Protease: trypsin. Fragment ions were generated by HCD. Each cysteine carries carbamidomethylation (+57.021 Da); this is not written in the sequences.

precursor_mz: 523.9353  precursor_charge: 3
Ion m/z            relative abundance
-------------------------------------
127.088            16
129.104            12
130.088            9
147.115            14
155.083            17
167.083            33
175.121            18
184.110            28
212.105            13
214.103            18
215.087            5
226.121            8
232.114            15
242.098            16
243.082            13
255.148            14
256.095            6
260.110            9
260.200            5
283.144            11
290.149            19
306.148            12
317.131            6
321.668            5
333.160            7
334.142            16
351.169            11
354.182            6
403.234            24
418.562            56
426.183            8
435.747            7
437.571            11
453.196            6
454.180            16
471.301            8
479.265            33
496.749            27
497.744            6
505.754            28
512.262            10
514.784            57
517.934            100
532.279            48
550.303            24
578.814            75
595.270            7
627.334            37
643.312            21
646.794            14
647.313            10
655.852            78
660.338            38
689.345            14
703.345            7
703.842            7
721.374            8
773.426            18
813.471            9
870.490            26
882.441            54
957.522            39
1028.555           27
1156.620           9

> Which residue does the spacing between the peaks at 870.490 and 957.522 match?
The peaks are 87.032 apart, matching serine (S) with residue mass 87.032.

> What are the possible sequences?
QMGPGAASGGERPNLK, high, 99%

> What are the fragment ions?
127.088  int GP-CO
129.104  y_1-H2O
130.088  y_1-NH3
147.115  y_1
155.083  int GP
184.110  int PN-CO
212.105  int PN
226.121  int PGA
232.114  a_2
242.098  b_2-H2O
243.082  b_2-NH3
260.110  b_2
260.200  y_2
283.144  int GPGA
317.131  b_3
418.562  y_13 3+
435.747  y_8 2+
437.571  y_14 3+
453.196  b_5-H2O
454.180  b_5-NH3
471.301  y_4
479.265  y_9 2+
514.784  y_10 2+
517.934  precursor-H2O 3+
550.303  y_11 2+
578.814  y_12 2+
595.270  b_7-H2O
655.852  y_14 2+
703.345  b_15-H2O 2+
703.842  b_15-NH3 2+
721.374  y_15 2+
813.471  y_7
870.490  y_8
957.522  y_9
1028.555  y_10
1156.620  y_12